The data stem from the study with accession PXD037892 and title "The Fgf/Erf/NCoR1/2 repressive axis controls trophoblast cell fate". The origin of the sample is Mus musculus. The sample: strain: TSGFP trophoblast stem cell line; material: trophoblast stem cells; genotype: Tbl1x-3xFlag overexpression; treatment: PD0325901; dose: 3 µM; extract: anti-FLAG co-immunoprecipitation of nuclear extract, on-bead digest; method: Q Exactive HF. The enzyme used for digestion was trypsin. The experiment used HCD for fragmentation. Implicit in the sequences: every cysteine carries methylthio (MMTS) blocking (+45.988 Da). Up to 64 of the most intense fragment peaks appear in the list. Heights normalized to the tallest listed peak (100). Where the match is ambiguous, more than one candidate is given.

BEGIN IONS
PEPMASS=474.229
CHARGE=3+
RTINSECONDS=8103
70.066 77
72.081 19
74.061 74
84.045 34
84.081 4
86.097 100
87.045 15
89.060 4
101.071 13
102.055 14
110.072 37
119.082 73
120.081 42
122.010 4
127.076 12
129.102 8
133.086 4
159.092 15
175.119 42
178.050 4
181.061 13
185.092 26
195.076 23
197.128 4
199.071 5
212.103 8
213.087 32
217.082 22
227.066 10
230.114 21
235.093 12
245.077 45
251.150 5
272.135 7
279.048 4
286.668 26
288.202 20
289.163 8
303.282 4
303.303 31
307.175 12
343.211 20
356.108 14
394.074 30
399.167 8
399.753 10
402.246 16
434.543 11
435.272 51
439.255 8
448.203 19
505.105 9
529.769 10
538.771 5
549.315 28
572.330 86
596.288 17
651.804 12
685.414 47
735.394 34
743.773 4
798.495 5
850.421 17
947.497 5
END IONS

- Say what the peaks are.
  - y1 +R, 175.119
- y2 +L, 288.202
- y3 +F, 435.272
- y4 +H, 572.330
- y4 2+, 286.668
- y5 +L, 685.414
- y5 2+, 343.211
- y6 +I, 798.495
- y6 2+, 399.753
- y7 +C, 947.497
- y8 2+ +E, 538.771
- y9 2+ +D, 596.288
- b2 +TQ, 230.114
- y8-H2O 2+, 529.769
- y10-NH3 2+, 651.804
- b2-H2O, 212.103
- b2-NH3, 213.087
- a1, 74.061
- internal-DE-CO, 217.082
- internal-DE-H2O, 227.066
- internal-DE, 245.077
- internal-LH, 251.150
- internal-EC, 279.048
- internal-DEC, 394.074
- immonium E-H2O, 84.045
- immonium L/I, 86.097
- immonium Q, 101.071
- immonium E, 102.055
- immonium H, 110.072
- immonium F, 120.081

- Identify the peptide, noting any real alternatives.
  TQDECILHFLR
Certainty: 0.99

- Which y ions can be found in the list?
  y1, y2, y3, y4, y5, y6, y7, y8 and y9.

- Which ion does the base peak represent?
  The ion observed at m/z 86.097 is immonium L/I. It represents the immonium ion of leucine or isoleucine.

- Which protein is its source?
  SWI/SNF complex subunit SMARCC1 (Smarcc1, P97496), residues 652 to 662; it is shared, with other genes numbering 1.

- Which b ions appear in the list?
  b2.